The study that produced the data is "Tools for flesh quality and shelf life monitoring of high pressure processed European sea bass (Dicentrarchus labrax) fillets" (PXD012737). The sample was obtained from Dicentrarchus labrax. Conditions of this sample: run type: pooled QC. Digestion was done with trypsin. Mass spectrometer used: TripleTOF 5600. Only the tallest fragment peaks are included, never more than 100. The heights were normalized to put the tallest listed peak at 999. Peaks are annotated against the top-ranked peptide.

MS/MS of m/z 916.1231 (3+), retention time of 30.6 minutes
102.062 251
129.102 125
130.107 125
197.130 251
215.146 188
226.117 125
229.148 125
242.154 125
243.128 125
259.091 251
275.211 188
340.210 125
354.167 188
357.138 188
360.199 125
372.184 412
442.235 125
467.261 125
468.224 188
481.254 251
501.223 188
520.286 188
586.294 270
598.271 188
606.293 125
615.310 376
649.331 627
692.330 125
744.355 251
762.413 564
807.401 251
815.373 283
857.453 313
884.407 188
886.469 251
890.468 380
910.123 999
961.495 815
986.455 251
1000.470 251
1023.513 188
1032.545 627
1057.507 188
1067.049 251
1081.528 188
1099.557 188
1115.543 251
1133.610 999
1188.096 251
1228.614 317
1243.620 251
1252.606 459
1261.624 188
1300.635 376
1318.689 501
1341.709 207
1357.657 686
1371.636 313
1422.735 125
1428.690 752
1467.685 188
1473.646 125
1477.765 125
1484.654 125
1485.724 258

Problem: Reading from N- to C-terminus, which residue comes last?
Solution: Residue: lysine (K).

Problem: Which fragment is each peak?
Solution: 275.211: y2+; 520.286: y4+; 649.331: y5+; 762.413: y6+; 890.468: y7+; 961.495: y8+; 481.254: y8++; 1032.545: y9+; 1133.610: y10+; 1318.689: y13+; 1023.513: y19++; 1067.049: y20++; 1188.096: y22++; 1252.606: y23++; 501.223: b4+; 1099.557: b9+; 1228.614: b10+; 1357.657: b11+; 1428.690: b12+; 1485.724: b13+; 807.401: b15++; 1300.635: b24++; 129.102: y1-H2O+; 1243.620: y23-H2O++; 354.167: b3-H2O+; 606.293: b10-NH3++; 1467.685: b13-H2O+; 884.407: b17-H2O++; 910.123: precursor-H2O+++; 259.091: int EE

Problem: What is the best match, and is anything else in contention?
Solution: ELEEISERLEEAGGATAAQIEMNKK
Confidence in the match: very strong, 99%

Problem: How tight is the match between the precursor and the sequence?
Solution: The error is -0.6 ppm, given a calculated m/z of 916.1236.

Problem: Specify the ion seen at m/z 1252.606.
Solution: For m/z 1252.606, the assignment is y23++: the last 23 residues (EEISERLEEAGGATAAQIEMNKK), charge 2+.

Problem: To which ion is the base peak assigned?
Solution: m/z 910.123 is precursor-H2O+++: the whole peptide after loss of water.